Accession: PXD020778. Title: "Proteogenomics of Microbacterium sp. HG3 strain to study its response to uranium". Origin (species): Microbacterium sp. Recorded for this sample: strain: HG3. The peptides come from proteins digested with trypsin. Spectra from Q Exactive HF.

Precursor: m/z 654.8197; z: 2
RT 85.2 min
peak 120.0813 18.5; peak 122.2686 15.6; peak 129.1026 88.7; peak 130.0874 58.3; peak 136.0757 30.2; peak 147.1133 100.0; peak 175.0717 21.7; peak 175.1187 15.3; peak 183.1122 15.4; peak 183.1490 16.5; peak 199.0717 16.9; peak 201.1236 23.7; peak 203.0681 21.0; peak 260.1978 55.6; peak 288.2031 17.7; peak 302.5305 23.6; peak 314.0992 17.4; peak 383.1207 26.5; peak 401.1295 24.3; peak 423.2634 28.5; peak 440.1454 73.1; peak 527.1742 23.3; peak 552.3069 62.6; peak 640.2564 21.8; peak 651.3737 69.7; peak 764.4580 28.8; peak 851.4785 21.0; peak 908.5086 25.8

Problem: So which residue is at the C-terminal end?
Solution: K = lysine.

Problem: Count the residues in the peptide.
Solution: 12 amino acid residues.

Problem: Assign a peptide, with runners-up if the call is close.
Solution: [Gln->pyro-Glu]-QSDSGSLVEYLK
Estimated confidence: 99%

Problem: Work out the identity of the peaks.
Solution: {"129.1026": "y1-H2O", "130.0874": "y1-NH3", "136.0757": "immonium Y", "147.1133": "y1", "175.0717": "internal SD-CO", "183.1122": "internal SL-H2O", "199.0717": "b2", "201.1236": "internal SL", "203.0681": "internal SD", "260.1978": "y2", "314.0992": "b3", "383.1207": "b4-H2O", "401.1295": "b4", "423.2634": "y3", "440.1454": "b5-H2O", "527.1742": "b6-H2O", "552.3069": "y4", "640.2564": "b7-H2O", "651.3737": "y5", "764.4580": "y6", "908.5086": "y8"}